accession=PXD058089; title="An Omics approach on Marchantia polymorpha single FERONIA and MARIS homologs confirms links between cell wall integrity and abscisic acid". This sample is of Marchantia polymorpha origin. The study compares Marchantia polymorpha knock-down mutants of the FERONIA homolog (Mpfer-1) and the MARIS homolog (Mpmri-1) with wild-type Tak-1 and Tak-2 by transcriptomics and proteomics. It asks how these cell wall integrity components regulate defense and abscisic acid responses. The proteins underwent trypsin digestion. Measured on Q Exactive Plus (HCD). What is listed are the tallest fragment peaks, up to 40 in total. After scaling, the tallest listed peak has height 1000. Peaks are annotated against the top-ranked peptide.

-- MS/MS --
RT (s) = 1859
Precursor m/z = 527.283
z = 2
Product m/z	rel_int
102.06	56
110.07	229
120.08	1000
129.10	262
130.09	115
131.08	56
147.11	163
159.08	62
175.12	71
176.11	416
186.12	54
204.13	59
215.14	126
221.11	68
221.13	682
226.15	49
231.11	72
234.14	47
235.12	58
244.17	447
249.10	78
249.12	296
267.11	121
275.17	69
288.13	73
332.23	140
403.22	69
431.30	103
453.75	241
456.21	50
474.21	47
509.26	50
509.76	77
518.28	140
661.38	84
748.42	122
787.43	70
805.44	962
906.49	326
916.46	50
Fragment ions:
147.11 → y1 +K
332.23 → y3 +GK
431.30 → y4 +V
661.38 → y6 +TE
748.42 → y7 +S
805.44 → y8 +G
403.22 → y8(2+)
906.49 → y9 +T
453.75 → y9(2+)
249.12 → b2 +FT
129.10 → y1-H2O
130.09 → y1-NH3
787.43 → y8-H2O
231.11 → b2-H2O
288.13 → b3-H2O
221.13 → a2
518.28 → p-H2O(2+)
131.08 → int TG-CO
159.08 → int TG
186.12 → int GK
102.06 → immonium E
120.08 → immonium F
First choice: FTGSTEVGKK
Confidence: confident, 98%
Other candidates: none
Modifications: none; Chemical formula: C46H76N12O16; Share of listed intensity explained: 71%; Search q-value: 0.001; Taxon: Marchantia polymorpha